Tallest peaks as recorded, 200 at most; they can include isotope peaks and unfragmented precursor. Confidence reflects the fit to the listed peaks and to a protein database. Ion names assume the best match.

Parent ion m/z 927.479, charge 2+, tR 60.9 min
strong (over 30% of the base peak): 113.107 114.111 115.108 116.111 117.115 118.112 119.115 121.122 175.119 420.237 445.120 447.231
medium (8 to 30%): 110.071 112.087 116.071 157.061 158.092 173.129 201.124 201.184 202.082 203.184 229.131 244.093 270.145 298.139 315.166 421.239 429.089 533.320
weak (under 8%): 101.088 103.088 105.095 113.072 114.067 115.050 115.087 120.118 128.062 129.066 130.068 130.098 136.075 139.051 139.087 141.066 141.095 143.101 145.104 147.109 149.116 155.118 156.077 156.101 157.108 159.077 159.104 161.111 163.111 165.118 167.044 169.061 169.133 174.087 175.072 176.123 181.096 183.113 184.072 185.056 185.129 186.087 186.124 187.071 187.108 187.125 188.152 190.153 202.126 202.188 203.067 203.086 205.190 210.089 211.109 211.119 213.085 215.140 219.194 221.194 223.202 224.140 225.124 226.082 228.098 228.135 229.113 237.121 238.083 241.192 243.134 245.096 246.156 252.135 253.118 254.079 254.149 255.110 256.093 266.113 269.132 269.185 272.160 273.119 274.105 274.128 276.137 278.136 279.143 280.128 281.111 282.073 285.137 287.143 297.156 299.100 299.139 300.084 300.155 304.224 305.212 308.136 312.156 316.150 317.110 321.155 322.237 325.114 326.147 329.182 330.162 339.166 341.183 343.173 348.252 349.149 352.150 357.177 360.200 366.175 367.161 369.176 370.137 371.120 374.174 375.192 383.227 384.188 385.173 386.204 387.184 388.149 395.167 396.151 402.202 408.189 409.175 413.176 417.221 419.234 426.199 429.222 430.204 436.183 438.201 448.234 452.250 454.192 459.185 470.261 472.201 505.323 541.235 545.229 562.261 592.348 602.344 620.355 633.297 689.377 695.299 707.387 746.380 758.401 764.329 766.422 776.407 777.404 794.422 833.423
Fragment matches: 175.119 [y1 +R]; 246.156 [y2 +A]; 360.200 [y3 +N]; 447.231 [y4 +S]; 562.261 [y5 +D]; 633.297 [y6 +A]; 746.380 [y7 +L]; 833.423 [y8 +S]; 420.237 [b1 +[iTRAQ8plex]-D]; 533.320 [b2 +I]; 620.355 [b3 +S]; 707.387 [b4 +S]; 794.422 [b5 +S]; 157.108 [y1-H2O]; 158.092 [y1-NH3]; 229.131 [y2-NH3]; 343.173 [y3-NH3]; 429.222 [y4-H2O]; 430.204 [y4-NH3]; 545.229 [y5-NH3]; 602.344 [b3-H2O]; 689.377 [b4-H2O]; 776.407 [b5-H2O]; 505.323 [a2]; 766.422 [a5]; 254.149 [int. SLA-H2O]; 255.110 [int. SNA-H2O]; 256.093 [int. ADS-H2O]; 272.160 [int. SLA]; 273.119 [int. SNA]; 274.105 [int. ADS]; 297.156 [int. SLN-H2O]; 299.100 [int. DSN-H2O]; 300.155 [int. LAD]; 315.166 [int. SLN]; 317.110 [int. DSN]; 375.192 [int. ISSS]; 386.204 [int. NSLA]; 387.184 [int. SLAD]; 388.149 [int. ADSN]; 402.202 [int. SSLN]; 112.087 [immonium R-NH3]; 305.212 [cleaved tag]; 113.107 [reporter]; 114.111 [reporter]; 115.108 [reporter]; 116.111 [reporter]; 117.115 [reporter]; 118.112 [reporter]; 119.115 [reporter]; 120.118 [reporter]; 121.122 [reporter]; 176.123 [y1 iso1]; 274.128 [int. SNA iso1]; 421.239 [b1 iso1]; 448.234 [y4 iso1]; 777.404 [b5-H2O iso1]
Hits:
1. [iTRAQ8plex]-DISSSLNSLADSNAR - 0.99
Modifications: an iTRAQ 8-plex tag on the N-terminus
Chemical formula: C68[13C]7H128N23[15N]O30
Intensity explained: 59%
Cleavages seen: 13 of 14
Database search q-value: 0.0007
Precursor neutral mass: 1852.943 Da

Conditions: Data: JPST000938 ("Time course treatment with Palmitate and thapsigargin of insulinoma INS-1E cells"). Taxonomy: Rattus rattus. Digestion protease: trypsin. These are HCD spectra acquired on LTQ Orbitrap Velos.